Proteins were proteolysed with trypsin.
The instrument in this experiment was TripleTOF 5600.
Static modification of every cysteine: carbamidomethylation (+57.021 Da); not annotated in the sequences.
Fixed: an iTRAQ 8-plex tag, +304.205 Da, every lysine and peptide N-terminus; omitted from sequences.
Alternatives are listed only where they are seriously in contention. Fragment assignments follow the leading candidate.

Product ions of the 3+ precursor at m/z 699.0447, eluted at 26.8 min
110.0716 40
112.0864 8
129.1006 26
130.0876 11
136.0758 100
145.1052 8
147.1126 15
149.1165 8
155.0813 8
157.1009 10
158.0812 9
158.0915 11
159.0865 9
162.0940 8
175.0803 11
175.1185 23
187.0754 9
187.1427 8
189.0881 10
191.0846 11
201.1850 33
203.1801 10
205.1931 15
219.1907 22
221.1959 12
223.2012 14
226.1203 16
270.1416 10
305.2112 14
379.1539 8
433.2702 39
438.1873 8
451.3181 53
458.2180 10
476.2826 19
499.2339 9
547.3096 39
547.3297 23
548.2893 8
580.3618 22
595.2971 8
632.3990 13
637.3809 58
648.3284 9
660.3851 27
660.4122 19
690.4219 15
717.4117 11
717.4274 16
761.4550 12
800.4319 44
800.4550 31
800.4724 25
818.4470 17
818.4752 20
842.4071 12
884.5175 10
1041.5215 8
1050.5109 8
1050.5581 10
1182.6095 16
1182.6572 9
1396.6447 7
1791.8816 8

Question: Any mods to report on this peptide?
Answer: Modifications to report: none.

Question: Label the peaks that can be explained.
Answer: Y immonium at 136.0758, intact tag at 305.2112, b1 at 433.2702, y1 at 451.3181, b2 at 547.3096, y2 at 580.3618, a3 at 632.3990, y3 at 637.3809, b3 at 660.3851, b4 at 717.4274, y4 at 800.4550, b5 at 818.4752, b7-H2O at 1050.5581, b8 at 1182.6095

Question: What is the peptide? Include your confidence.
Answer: QNIGTYSNIYGEK
Confidence: 99%

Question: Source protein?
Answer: Ig-like domain-containing protein (A0ABI7X7S3), residues 148 to 160 (not unique: other genes encoding it, 4).

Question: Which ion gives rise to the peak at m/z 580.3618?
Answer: The peak at m/z 580.3618 is the ion y2, which here means the last 2 residues (EK), charge 1+.

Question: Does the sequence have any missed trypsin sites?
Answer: Missed sites: 0.

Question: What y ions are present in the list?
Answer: y1, y2, y3 and y4.